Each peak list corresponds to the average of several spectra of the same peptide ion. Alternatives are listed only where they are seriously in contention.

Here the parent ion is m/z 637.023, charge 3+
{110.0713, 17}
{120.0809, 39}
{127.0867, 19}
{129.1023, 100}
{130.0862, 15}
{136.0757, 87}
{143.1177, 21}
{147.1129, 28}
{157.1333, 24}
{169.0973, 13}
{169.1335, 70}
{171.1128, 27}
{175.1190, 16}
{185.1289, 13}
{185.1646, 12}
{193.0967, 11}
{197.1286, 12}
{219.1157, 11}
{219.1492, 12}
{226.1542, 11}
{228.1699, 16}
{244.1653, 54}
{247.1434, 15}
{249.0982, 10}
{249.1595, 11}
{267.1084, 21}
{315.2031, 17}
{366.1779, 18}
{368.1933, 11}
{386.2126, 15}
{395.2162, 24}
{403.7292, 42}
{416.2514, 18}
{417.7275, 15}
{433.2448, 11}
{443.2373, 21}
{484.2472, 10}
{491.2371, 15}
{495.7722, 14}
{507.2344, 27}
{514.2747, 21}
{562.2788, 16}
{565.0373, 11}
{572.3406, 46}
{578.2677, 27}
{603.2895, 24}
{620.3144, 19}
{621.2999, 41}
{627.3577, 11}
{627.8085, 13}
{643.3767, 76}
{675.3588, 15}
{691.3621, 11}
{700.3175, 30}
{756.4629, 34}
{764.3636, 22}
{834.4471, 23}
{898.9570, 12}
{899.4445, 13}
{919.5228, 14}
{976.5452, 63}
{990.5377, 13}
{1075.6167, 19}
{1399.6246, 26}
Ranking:
1. EHVTK[Carbamyl]PVVGYIAGVTAPK	99%
Mods: carbamylation on K5
Chemical formula: C87H141N23O25
Protein: Succinate--CoA ligase [ADP-forming] subunit alpha (sucD, P0AGE9)
Protein positions: 224-241
Taxon: Escherichia coli
Order not fixed by the main ion series: E1-H2, T4-P6, G13-V14
Interpreted peaks: 129.1023: y1-H2O+, 136.0757: immonium Y, 643.3767: y7+, 169.1335: int PV-CO, 976.5452: y10+, 244.1653: y2+, 572.3406: y6+, 621.2999: b5-NH3+, 756.4629: y8+, 147.1129: y1+, 157.1333: int IA-CO, 834.4471: b7+, 267.1084: b2+, 620.3144: b5-H2O+, 1075.6167: y11+, 366.1779: b3+, 416.2514: y4+, 315.2031: y3+, 110.0713: immonium H, 417.7275: b7++, 130.0862: y1-NH3+, 919.5228: y9+, 495.7722: b9++, 169.0973: int AP, 185.1289: int IA, 990.5377: b9+, 197.1286: int PV, 368.1933: b6++, 433.2448: int VGYI, 249.1595: y5-H2O++, 226.1542: y2-H2O+, 249.0982: b2-H2O+

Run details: Sample: Escherichia coli. The peptide ions were fragmented by HCD.